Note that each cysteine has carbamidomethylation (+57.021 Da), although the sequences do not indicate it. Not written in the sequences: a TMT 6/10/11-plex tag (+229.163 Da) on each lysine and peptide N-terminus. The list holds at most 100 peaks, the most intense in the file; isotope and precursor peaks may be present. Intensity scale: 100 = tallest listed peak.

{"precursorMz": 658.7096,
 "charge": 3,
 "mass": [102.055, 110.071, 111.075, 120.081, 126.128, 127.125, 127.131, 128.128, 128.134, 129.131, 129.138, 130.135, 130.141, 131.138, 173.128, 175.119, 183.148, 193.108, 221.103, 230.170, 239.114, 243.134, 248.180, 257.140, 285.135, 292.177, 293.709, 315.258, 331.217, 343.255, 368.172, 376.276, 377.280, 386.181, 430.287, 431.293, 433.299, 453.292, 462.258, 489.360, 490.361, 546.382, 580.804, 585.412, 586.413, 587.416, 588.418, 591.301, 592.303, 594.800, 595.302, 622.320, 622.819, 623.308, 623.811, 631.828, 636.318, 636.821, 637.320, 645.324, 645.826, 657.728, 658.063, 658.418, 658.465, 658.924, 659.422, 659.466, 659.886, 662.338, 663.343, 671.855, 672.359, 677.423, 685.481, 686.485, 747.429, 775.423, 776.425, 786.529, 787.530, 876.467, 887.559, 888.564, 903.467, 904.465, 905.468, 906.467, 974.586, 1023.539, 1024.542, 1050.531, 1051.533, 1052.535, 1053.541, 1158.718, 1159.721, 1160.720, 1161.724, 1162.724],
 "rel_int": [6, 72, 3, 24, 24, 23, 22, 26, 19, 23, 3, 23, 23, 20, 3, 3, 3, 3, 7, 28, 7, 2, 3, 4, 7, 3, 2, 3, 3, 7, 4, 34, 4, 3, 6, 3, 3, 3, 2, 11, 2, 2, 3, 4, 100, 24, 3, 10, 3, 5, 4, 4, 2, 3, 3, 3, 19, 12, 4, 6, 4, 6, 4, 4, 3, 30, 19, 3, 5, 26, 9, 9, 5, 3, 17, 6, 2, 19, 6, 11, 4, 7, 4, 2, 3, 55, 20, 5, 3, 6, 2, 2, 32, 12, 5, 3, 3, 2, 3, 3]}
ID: TMEALEFHTVPLK
ID confidence: 99%
Competing matches: -
Modified residues: only the fixed ones
Chemical formula: C85[13C]8H150N18[15N]2O24S
Calculated monoisotopic mass: 1973.1062 Da
Precursor error: +0.4 ppm
Backbone bonds with an ion: 12 of 12
Species: Rattus norvegicus
Residues whose order the peaks leave open: none
What each peak is:
- y3, 586.413
- Imm-H, 110.071
- b6, 904.465
- y1, 376.276
- b7, 1051.533
- whole tag, 230.170
- b4, 662.338
- reporter, 128.128
- Imm-F, 120.081
- reporter, 126.128
- y3 13C, 587.416
- reporter, 127.125
- reporter, 129.131
- reporter, 130.135
- reporter, 130.141
- reporter, 127.131
- reporter, 131.138
- b6 13C, 905.468
- b9-H2O++, 636.318
- b5, 775.423
- reporter, 128.134
- y4, 685.481
- b7 13C, 1052.535
- b9-H2O++ 13C, 636.821
- y2, 489.360
- y5, 786.529
- b3, 591.301
- b4 13C, 663.343
- int. FH, 285.135
- a6, 876.467
- int. HT-H2O, 221.103
- int. HT, 239.114
- Imm-E, 102.055
- a7, 1023.539
- b9++, 645.324
- b5 13C, 776.425
- y4 13C, 686.485
- b8++, 594.800
- b7 13C2, 1053.541
- b6 13C2, 906.467
- int. FHT-H2O, 368.172
- int. FH-CO, 257.140
- b9++ 13C, 645.826
- y5 13C, 787.530
- b9-H2O++ 13C2, 637.320
- b8++ 13C, 595.302
- y1 13C, 377.280
- reporter, 129.138
- b1, 331.217
- int. FHT, 386.181
- Imm-H 13C, 111.075
- y3 13C2, 588.418
- b3 13C, 592.303
- y6-H2O++, 453.292
- int. LE, 243.134
- a5, 747.429
- y3++, 293.709
- y2 13C, 490.361
- b2, 462.258
- a7 13C, 1024.542

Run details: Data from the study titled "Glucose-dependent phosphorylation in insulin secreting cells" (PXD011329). Source species: Rattus norvegicus. RIPA lysis, TCEP reduction, iodoacetamide alkylation, methanol/chloroform precipitation, trypsin/LysC digestion, TMT10plex labelling and pooling, TiO2 phosphopeptide enrichment; nano RP-LC MS/MS on an LTQ Orbitrap Elite with C18 PepMap columns. Experimental condition: strain: INS-1E; material: cell lysate; medium: Krebs-Ringer bicarbonate HEPES buffer; multiplexed conditions: high glucose 16.7 mM and low glucose 2.5 mM at 5, 30 and 60 min. The protease used was trypsin. Instrument | LTQ Orbitrap Elite.